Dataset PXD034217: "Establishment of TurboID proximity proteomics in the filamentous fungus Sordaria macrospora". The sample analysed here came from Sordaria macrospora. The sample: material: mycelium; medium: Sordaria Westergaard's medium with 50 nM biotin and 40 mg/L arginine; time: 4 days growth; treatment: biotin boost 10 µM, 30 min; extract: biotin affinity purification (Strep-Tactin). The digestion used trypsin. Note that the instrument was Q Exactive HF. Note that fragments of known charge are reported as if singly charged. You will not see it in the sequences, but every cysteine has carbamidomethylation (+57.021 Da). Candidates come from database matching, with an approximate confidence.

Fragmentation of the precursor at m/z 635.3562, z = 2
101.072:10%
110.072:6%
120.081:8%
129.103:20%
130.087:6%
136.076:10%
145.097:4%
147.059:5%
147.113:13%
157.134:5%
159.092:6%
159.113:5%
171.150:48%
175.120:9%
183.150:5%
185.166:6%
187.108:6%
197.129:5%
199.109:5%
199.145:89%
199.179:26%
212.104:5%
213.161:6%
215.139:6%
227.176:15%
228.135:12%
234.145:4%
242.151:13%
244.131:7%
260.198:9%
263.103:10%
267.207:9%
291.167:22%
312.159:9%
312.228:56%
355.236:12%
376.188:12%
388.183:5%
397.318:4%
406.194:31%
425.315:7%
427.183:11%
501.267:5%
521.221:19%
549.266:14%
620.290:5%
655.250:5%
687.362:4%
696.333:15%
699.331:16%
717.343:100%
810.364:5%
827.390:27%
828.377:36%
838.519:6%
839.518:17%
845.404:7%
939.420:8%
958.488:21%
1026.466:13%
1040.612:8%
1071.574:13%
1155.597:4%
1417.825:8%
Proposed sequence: VVIIQPVDN[Deamidated]GSK, 0.99
PTMs: deamidation on N9
Formula: C56H96N14O19
Monoisotopic mass: 1268.6976 Da
Error: +0.2 ppm
Matched intensity: 71%
Bond coverage: 10 of 11
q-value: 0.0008
Organism: Sordaria macrospora
Measured neutral mass: 1268.698 Da
Residues the ladder does not order: none
Matched peaks: [(101.072, "immonium Q"), (129.103, "y1-H2O"), (130.087, "y1-NH3"), (147.113, "y1"), (171.150, "a2"), (185.166, "VI-CO internal"), (197.129, "PV internal"), (199.145, "b2"), (199.179, "II-CO internal"), (213.161, "VI internal"), (227.176, "II internal"), (234.145, "y2"), (242.151, "IQ internal"), (291.167, "y3"), (312.228, "b3"), (355.236, "IIQ internal"), (388.183, "y4-H2O"), (397.318, "a4"), (406.194, "y4"), (425.315, "b4"), (427.183, "PVDN[Deamidated] internal"), (521.221, "y5"), (620.290, "y6"), (699.331, "y7-H2O"), (717.343, "y7"), (827.390, "y8-H2O"), (828.377, "y8-NH3"), (845.404, "y8"), (958.488, "y9"), (1071.574, "y10")]